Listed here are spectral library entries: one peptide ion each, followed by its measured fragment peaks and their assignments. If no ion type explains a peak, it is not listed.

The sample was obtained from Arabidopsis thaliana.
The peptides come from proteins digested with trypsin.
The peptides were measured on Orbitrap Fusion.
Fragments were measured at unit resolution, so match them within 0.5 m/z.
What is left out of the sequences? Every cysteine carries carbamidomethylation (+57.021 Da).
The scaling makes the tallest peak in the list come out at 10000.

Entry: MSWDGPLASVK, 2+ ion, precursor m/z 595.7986
[129.09, 2948] = y1-H2O,
[159.02, 5626] = immonium W,
[191.12, 1950] = a2,
[219.07, 1813] = b2,
[246.11, 1743] = y2,
[333.12, 2450] = y3,
[486.75, 2121] = y9(2+),
[577.19, 2099] = b5,
[614.44, 2064] = y6,
[671.42, 10000] = y7,
[672.32, 2297] = y7 isotope,
[786.38, 9487] = y8,
[787.45, 4065] = y8 isotope,
[972.47, 4641] = y9,
[973.51, 1812] = y9 isotope,
[1059.55, 4093] = y10,
[1060.70, 3210] = y10 isotope
Assignment confidence: 99%

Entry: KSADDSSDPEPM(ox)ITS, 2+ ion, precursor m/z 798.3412
[207.10, 1124] = y2,
[564.26, 3262] = y5,
[673.18, 2230] = b7-H2O,
[691.23, 1381] = b7,
[789.52, 1283] = precursor-H2O(2+),
[806.35, 6426] = b8,
[807.27, 2196] = b8 isotope,
[1014.43, 1434] = b10-H2O,
[1032.40, 10000] = b10,
[1033.43, 5742] = b10 isotope,
[1276.48, 2383] = b12,
[1277.47, 1064] = b12 isotope
Assignment confidence: 99%

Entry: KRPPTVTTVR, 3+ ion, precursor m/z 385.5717
[143.08, 1267] = b2(2+),
[175.15, 4431] = y1,
[240.16, 2175] = b4(2+),
[257.26, 1937] = a2,
[268.19, 6235] = b2-NH3,
[285.25, 1857] = b2,
[365.22, 1606] = b3-NH3,
[375.27, 3271] = y3,
[435.93, 1409] = y8(2+),
[441.29, 1537] = b8(2+),
[459.24, 5566] = y4-NH3,
[476.28, 10000] = y4,
[477.34, 1479] = y4 isotope,
[513.81, 1588] = y9(2+),
[575.32, 4399] = y5
Assignment confidence: 99%